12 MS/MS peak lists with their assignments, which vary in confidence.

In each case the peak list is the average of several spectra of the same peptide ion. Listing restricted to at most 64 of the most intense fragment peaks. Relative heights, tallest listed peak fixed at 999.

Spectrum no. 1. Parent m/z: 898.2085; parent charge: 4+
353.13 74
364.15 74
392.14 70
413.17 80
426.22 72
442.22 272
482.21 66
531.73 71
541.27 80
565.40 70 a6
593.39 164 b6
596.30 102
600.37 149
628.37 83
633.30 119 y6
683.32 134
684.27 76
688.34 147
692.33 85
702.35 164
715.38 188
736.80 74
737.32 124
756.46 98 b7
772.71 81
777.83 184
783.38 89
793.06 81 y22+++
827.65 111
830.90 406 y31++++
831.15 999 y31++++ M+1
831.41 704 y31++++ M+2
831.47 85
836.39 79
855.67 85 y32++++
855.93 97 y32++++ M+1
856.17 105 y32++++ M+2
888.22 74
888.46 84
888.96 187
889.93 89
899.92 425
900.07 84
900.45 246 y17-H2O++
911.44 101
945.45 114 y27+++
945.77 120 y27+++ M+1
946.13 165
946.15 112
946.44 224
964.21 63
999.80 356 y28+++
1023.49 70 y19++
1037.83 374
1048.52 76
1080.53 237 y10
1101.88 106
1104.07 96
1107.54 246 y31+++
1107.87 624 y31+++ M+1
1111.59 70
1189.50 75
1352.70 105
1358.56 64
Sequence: LGVPILYGTDAIHGHNNVYGATVFPHNVGLGAC[Carbamidomethyl]R (low, 60%)

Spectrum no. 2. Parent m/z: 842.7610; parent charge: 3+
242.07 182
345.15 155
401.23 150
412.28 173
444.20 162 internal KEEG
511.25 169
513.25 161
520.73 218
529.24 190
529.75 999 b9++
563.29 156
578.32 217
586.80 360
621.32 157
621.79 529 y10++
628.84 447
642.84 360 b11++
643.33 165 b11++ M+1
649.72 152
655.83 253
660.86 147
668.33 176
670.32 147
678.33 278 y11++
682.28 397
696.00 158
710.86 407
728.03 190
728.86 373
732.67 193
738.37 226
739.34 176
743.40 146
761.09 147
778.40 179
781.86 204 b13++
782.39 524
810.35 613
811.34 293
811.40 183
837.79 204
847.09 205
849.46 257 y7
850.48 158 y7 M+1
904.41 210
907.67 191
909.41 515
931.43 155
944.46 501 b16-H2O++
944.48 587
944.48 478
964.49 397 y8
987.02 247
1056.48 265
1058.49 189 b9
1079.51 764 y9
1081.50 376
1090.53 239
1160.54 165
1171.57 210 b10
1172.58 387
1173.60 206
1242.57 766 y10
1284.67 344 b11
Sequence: LKEEGWVTDLLYDDEVM[Oxidation]TLLK (fairly high, 90%)

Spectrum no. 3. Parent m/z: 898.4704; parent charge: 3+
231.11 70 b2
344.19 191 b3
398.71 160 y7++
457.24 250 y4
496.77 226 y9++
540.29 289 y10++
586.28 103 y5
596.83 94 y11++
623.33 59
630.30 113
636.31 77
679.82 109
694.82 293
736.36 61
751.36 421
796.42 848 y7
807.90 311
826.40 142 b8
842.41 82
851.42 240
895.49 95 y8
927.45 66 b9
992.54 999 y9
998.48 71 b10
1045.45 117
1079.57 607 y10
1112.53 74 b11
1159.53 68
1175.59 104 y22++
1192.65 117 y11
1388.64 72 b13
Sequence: MVLPGDNVTANFELISPVPLEPGQR (high, 99%)

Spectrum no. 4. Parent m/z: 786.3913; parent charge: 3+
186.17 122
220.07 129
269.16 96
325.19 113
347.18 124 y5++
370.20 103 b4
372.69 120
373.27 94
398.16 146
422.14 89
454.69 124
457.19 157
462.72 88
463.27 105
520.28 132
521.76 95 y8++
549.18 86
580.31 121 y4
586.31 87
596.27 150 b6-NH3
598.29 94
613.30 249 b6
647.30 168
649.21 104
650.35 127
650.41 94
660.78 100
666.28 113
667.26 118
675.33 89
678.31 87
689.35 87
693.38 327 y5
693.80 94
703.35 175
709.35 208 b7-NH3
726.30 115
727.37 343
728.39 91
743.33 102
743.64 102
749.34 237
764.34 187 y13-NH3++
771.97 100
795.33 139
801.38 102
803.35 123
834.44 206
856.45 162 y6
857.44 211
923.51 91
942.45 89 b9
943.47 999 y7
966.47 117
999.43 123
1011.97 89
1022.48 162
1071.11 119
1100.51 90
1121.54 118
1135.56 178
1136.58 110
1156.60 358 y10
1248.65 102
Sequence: LNAAGWISEQMGGVSYLEYLR (fairly high, 90%)

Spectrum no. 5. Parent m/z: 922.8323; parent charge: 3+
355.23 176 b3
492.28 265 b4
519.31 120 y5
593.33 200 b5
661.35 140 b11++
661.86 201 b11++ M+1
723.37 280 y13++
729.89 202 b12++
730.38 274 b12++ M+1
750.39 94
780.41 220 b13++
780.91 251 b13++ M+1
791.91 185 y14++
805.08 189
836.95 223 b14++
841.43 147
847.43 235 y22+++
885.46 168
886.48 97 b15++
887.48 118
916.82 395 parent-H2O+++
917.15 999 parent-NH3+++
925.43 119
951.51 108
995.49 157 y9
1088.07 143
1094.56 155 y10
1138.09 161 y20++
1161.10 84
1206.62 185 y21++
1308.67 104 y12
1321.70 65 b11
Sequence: LLQHTTTIYLHHTIVEFAEALTSK (fairly high, 90%)

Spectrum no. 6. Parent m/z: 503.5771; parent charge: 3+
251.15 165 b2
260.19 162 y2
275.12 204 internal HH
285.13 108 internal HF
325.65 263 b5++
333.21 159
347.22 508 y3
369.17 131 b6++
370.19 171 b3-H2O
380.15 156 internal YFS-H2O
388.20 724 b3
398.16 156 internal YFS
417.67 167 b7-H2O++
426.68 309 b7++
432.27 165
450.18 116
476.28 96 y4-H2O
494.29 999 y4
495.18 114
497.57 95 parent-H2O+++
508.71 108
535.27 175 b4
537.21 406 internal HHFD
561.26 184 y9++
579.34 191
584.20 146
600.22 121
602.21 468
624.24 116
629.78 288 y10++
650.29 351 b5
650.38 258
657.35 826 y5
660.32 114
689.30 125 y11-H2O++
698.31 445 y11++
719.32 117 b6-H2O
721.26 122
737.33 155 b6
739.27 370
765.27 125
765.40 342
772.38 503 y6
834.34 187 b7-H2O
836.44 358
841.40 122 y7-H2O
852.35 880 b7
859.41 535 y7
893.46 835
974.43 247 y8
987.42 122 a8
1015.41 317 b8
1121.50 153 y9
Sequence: LHHFDSDYFSIK (high, 99%)

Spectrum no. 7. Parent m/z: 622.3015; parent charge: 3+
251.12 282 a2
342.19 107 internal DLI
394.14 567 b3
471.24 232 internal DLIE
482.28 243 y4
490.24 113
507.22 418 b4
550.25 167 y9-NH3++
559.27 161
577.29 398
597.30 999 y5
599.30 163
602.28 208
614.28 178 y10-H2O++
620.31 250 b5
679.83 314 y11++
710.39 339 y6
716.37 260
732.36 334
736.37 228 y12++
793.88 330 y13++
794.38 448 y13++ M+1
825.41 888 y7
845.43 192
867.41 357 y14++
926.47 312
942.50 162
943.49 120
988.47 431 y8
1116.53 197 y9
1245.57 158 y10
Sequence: MFDLIEQYN[Deamidated]LN[Deamidated]GHIR (high, 99%)

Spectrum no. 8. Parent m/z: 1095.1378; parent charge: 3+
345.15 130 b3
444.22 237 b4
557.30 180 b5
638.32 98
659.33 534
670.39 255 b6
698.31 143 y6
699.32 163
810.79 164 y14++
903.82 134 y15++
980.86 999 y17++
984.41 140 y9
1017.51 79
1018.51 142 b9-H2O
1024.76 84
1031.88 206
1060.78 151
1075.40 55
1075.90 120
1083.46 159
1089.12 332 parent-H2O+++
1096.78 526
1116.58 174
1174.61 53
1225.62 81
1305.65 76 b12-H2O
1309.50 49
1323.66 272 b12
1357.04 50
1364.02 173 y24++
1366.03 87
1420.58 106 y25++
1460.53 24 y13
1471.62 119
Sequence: NVMVILDNHVSTPGWC[Carbamidomethyl]C[Carbamidomethyl]SNDDGNGFFGDR (fairly high, 90%)

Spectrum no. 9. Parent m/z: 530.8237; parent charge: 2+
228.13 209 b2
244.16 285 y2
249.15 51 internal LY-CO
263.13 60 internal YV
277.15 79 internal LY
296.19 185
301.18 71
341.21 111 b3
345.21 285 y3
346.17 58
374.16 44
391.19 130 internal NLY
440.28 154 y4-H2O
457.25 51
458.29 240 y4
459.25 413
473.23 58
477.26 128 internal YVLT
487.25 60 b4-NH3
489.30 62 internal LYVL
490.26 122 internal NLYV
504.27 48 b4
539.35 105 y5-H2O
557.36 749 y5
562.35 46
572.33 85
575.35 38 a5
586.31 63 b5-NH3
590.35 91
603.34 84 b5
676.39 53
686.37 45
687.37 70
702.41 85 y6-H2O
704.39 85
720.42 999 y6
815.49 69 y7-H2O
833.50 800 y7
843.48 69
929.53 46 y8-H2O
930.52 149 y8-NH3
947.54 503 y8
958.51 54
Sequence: LNLYVLTPK (high, 99%)

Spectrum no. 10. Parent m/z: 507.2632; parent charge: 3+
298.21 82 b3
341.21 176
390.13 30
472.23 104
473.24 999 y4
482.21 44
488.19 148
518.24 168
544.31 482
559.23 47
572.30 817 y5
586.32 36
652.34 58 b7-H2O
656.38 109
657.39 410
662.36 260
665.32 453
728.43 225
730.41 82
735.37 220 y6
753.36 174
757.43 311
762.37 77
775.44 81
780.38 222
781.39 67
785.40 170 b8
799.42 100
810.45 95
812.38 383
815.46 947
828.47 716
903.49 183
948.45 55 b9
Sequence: LLAVTGDDYVSNPR (fairly high, 90%)

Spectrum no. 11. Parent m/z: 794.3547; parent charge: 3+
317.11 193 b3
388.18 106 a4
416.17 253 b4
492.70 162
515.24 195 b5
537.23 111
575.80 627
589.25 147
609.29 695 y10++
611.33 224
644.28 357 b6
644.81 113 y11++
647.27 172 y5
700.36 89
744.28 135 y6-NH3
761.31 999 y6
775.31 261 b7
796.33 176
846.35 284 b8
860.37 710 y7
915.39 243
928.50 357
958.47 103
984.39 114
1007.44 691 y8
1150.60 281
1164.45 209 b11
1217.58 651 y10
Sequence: NSDVVEMASC[Carbamidomethyl]APLFVNDNDQR (high, 99%)

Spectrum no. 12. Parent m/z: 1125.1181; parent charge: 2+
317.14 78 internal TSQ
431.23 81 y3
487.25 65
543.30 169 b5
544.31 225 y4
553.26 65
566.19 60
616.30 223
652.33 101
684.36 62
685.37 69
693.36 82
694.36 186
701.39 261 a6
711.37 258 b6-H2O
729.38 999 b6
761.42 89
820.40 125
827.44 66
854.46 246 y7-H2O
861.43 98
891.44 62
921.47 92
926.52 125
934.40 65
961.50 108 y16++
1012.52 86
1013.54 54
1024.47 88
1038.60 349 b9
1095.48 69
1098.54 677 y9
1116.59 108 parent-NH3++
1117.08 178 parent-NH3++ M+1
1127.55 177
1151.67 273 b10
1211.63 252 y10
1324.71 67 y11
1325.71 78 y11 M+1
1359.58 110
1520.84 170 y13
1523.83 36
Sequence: LLTSQWPVLLPENDVLQQR (fairly high, 90%)

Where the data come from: The biological material was derived from Zea mays. These are CID spectra.